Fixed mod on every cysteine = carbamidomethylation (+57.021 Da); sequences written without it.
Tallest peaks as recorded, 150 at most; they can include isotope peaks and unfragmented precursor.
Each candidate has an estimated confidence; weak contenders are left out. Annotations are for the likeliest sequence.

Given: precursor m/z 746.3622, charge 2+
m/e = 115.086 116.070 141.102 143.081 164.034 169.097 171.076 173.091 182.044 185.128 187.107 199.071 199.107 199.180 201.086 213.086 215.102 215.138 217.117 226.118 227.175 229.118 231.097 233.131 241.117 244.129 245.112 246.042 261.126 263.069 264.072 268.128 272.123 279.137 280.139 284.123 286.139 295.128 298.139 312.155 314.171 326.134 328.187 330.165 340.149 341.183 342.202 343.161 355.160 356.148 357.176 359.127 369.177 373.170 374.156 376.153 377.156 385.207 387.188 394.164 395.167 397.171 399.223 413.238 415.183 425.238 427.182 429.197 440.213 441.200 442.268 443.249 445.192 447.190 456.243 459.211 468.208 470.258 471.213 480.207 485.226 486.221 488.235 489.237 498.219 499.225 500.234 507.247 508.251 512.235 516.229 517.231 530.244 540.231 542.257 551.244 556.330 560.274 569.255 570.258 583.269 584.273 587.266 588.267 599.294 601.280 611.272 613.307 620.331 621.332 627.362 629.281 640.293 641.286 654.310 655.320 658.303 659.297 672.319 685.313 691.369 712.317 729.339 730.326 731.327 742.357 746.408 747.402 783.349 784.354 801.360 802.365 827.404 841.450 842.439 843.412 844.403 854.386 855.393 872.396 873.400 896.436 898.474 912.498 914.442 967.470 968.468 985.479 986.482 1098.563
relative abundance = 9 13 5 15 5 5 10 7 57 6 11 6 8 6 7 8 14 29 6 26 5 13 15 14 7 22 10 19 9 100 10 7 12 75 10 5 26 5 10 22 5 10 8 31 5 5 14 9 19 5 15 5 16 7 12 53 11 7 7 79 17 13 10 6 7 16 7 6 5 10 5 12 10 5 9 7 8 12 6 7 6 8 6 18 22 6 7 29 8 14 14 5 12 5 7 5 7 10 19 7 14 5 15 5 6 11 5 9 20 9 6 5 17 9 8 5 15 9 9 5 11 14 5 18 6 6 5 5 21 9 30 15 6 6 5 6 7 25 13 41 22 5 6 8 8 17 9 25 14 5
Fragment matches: 115.09 [a2]; 143.08 [b2]; 173.09 [int. AT]; 185.13 [int. AL]; 187.11 [int. E[Methyl]A-CO]; 199.18 [int. LI-CO]; 213.09 [int. TE-H2O]; 215.10 [int. E[Methyl]A]; 215.14 [y2-CH4SO]; 226.12 [b3-H2O]; 227.18 [int. LI]; 229.12 [int. ID]; 231.10 [int. TE]; 244.13 [b3]; 261.13 [y2-H2O]; 263.07 [int. DM[Oxidation]]; 264.07 [int. DM[Oxidation] iso1]; 268.13 [int. E[Methyl]AA-H2O]; 279.14 [y2]; 280.14 [y2 iso1]; 286.14 [int. E[Methyl]AA]; 328.19 [int. E[Methyl]AL]; 330.17 [y3-CH4SO]; 342.20 [int. LID]; 355.16 [b4-H2O]; 357.18 [int. AAE[Methyl]A]; 373.17 [b4]; 374.16 [int. TEE[Methyl]]; 376.15 [y3-H2O]; 377.16 [y3-H2O iso1]; 394.16 [y3]; 395.17 [y3 iso1]; 399.22 [int. AE[Methyl]AL]; 413.24 [int. ALID]; 415.18 [int. EE[Methyl]AA]; 429.20 [int. E[Methyl]AAE[Methyl]]; 443.25 [y4-CH4SO]; 445.19 [int. ATEE[Methyl]]; 488.24 [a5]; 489.24 [y4-H2O]; 498.22 [b5-H2O]; 499.23 [b5-H2O iso1]; 507.25 [y4]; 508.25 [y4 iso1]; 516.23 [b5]; 517.23 [b5 iso1]; 556.33 [y5-CH4SO]; 569.26 [b6-H2O]; 570.26 [b6-H2O iso1]; 587.27 [b6]; 588.27 [b6 iso1]; 620.33 [y5]; 621.33 [y5 iso1]; 640.29 [b7-H2O]; 658.30 [b7]; 691.37 [y6]; 783.35 [b8-H2O]; 784.35 [b8-H2O iso1]; 801.36 [b8]; 802.37 [b8 iso1]; 844.40 [a9]; 854.39 [b9-H2O]; 855.39 [b9-H2O iso1]; 872.40 [b9]; 873.40 [b9 iso1]; 912.50 [y9-CH4SO]; 967.47 [b10-H2O]; 968.47 [b10-H2O iso1]; 985.48 [b10]; 986.48 [b10 iso1]; 1098.56 [b11]
Potential peptides: {"AATEE[Methyl]AAE[Methyl]ALIDM[Oxidation]L": "45%", "AATE[Methyl]EAAE[Methyl]ALIDM[Oxidation]L": "40%", "AATE[Methyl]E[Methyl]AAEALIDM[Oxidation]L": "5%"}
Observed mass: 1490.710 Da

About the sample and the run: Species of origin: Methanococcus maripaludis. The study identifies proteins that interact with the nickel metallochaperones HypA and HypB in the methanogen Methanococcus maripaludis. Strep-tagged HypA or HypB was overexpressed in M. maripaludis and affinity purified, and co-purifying proteins were identified by LC-MS/MS. Experimental condition: material: Strep-Tactin affinity-purified protein complexes. Proteins were digested with trypsin. Analysis was carried out on Orbitrap Fusion Lumos.